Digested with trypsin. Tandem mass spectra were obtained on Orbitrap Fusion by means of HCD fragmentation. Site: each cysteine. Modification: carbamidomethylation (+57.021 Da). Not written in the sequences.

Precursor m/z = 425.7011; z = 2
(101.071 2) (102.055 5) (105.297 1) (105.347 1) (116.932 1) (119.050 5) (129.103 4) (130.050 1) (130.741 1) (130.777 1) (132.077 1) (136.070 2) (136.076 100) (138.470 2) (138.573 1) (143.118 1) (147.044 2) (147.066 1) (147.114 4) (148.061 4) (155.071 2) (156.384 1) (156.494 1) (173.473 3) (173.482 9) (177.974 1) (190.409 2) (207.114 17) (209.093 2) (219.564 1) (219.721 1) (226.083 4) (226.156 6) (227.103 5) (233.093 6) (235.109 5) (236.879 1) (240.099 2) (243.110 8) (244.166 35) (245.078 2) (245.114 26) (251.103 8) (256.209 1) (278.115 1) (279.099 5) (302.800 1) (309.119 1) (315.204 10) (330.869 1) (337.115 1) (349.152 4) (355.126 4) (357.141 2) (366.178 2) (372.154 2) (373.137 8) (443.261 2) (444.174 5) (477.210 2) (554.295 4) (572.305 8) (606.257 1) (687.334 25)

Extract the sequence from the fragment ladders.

The precursor is at m/z 425.7011, its charge is 2+, and its neutral mass is 849.388 Da.

y-ion ladder, read starting at the C-terminus, from H2O plus a proton (19.018):
y1 147.114: +128.096 = K
y2 244.166: +97.052 = P
y3 315.204: +71.038 = A
y4 443.261: +128.057 = Q
y5 572.305: +129.044 = E
y6 687.334: +115.029 = D
How far from the last y ion to MH+? 163.06 = Y

Result: YDEQAPK, 849.387 Da (calculated).

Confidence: high
Peak labels: {"y1": 147.114, "y2": 244.166, "y3": 315.204, "y4": 443.261, "y5": 572.305, "y6": 687.334, "b2": 279.099, "y1-H2O": 129.103, "y2-H2O": 226.156, "y5-H2O": 554.295, "a2": 251.103, "internal-DE": 245.078, "internal-DEQ-H2O": 355.126, "internal-DEQ": 373.137, "internal-DEQA": 444.174, "Imm-Q": 101.071, "Imm-E": 102.055, "Imm-Y": 136.076}